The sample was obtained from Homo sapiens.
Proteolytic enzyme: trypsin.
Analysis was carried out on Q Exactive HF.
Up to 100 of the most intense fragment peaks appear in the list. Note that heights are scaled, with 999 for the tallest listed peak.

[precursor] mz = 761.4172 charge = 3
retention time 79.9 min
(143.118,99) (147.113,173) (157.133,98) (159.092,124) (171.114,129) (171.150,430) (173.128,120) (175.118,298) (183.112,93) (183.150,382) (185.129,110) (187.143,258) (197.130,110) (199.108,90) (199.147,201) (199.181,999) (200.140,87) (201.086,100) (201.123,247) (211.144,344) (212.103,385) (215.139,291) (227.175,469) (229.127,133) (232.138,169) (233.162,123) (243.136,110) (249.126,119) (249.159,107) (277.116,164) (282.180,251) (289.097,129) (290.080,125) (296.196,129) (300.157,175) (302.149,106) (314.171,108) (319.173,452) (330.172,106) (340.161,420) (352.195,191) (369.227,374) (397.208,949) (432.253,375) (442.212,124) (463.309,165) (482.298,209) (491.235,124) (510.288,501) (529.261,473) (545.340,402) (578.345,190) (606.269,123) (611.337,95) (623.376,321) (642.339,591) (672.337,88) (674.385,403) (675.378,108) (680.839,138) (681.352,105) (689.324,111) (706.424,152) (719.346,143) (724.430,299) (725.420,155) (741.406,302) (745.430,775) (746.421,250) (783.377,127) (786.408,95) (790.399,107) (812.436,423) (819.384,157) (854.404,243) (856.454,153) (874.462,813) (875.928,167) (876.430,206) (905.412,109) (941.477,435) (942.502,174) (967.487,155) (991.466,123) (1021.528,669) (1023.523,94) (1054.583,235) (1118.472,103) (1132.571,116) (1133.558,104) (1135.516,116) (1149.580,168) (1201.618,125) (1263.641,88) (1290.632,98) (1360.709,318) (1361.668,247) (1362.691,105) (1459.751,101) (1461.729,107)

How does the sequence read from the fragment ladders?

Charge 3+ and m/z 761.4172 put the neutral mass of the precursor at 2281.230 Da.

y ions in order from the C-terminus, measured from water plus a proton (19.018):
y1 175.118: +156.100 = R
y2 232.138: +57.020 = G
y3 319.173: +87.035 = S
y4 432.253: +113.080 = L/I
y5 545.340: +113.087 = L/I
y6 674.385: +129.045 = E
y7 745.430: +71.045 = A
y8 874.462: +129.032 = E
y9 1021.528: +147.066 = F
y10 1149.580: +128.052 = Q
y11 1263.641: +114.061 = N
y12 1360.709: +97.068 = P
Beyond the last y ion, up to the whole peptide (MH+): 921.53 = an unresolved gap

We read the b series from the N-terminus, starting from a proton (1.007):
b2 199.147: +198.140 = maybe V + V
b3 296.196: +97.049 = P

The complement of y 1360.709 lies 626.34 from b 296.196: an unresolved gap

What the steps support is <gap 198.140>P<gap 626.34>PNQFEAELLSGR; they leave the rest open. Any L could be I.

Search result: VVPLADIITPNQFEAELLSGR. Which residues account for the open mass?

198.140 Da is VV, whose residues add up to 198.137.
626.34 Da is LADIIT, whose residues add up to 626.364.
Calculated mass 2281.232 Da; observed 2281.230 Da.

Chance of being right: 0.99
Marked peaks:
397.21 → int. PLAD
874.46 → y8
745.43 → y7
1021.53 → y9
510.29 → int. PLADI
319.17 → y3
171.15 → a2
340.16 → int. PNQ
674.39 → y6
545.34 → y5
432.25 → y4
623.38 → int. PLADII
1360.71 → y12
175.12 → y1
282.18 → int. PLA
199.15 → b2
300.16 → int. LAD
232.14 → y2
1149.58 → y10
856.45 → y8-H2O
680.84 → y12++
296.20 → b3
1132.57 → y10-NH3
314.17 → int. AEL
1461.73 → y13
302.15 → y3-NH3
672.34 → y12-NH3++
1263.64 → y11